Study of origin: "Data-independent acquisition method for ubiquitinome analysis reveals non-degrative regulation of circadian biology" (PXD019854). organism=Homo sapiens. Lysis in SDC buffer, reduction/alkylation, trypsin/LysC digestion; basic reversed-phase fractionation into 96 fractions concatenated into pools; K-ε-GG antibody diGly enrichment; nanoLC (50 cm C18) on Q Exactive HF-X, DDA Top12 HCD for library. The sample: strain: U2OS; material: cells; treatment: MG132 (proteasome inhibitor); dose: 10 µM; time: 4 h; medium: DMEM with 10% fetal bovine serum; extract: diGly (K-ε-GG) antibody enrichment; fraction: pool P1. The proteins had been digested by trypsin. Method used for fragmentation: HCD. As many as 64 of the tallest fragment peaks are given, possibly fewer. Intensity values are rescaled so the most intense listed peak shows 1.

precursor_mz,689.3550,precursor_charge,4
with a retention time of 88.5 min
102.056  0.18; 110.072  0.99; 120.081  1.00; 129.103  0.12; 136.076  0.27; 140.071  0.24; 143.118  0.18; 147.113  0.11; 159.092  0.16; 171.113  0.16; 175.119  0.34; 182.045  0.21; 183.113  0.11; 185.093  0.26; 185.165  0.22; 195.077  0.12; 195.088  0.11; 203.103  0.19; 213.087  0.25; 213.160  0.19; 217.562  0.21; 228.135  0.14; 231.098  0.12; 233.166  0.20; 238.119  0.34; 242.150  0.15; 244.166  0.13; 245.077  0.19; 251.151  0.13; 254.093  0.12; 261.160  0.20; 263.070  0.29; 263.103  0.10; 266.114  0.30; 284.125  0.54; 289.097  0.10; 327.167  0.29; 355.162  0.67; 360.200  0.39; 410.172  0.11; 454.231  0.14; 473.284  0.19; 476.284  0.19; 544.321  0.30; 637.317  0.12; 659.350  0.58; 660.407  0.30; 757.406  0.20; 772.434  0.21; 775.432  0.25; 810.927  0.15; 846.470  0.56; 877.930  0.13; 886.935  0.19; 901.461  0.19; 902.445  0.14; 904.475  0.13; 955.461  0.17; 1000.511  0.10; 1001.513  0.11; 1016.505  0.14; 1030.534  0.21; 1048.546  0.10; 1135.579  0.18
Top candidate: ETAAVIFLHGLGDTGHSW(+15.99)ADALSTIR
Match confidence: 40%
Also possible: another sequence or form (prob. 60%)
Measured neutral mass: 2753.391 Da
Ion assignments:
ion	m/z
a1+	102.06
imm(H)	110.07
imm(F)	120.08
internal AV-CO	143.12
imm(W)	159.09
internal AV	171.11
y1+	175.12
internal VI-CO	185.17
internal HG	195.09
a2+	203.10
b2-H2O+	213.09
internal VI	213.16
internal GLG	228.14
b2+	231.10
internal IF-CO	233.17
internal AAV	242.15
internal LH	251.15
internal IF	261.16
b3-H2O+	284.13
b4-H2O+	355.16
b5-H2O+	454.23
y4+	476.28
y18+++	637.32
y6+	660.41
y7+	775.43
y8+	846.47
y17-H2O++	877.93
y17++	886.94
y18++	955.46
y9-H2O+	1030.53
y9+	1048.55
y10+	1135.58